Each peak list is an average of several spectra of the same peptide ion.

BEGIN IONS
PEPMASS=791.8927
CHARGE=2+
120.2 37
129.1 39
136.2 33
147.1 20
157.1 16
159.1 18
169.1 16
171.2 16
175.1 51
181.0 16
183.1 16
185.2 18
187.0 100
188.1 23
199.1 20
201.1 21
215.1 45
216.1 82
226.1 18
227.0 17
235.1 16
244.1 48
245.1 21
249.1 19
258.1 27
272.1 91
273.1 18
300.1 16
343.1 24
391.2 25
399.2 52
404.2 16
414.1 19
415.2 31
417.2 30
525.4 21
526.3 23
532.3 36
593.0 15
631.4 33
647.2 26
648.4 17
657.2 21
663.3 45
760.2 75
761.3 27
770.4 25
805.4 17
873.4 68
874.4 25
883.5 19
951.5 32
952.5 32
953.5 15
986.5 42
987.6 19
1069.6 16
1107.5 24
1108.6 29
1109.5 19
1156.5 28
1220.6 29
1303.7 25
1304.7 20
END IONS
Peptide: SQFSM(ox)IILDDIER
Confidence: firm
Modifications: oxidation on M5
Calculated monoisotopic mass: 1581.7709 Da
Explained intensity: 34%
Fragment assignments:
120.2	F immonium
157.1	y1-H2O
175.1	y1
199.1	b2-NH3
216.1	b2
399.2	y3-H2O
417.2	y3
532.3	y4
647.2	y5
760.2	y6
761.3	y6+i
805.4	b7-H2O
873.4	y7
874.4	y7+i
986.5	y8
987.6	y8+i
1220.6	y10

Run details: The specimen is from Zea mays. Fragmentation type: HCD. Expect fragment mass errors of up to 0.5 m/z.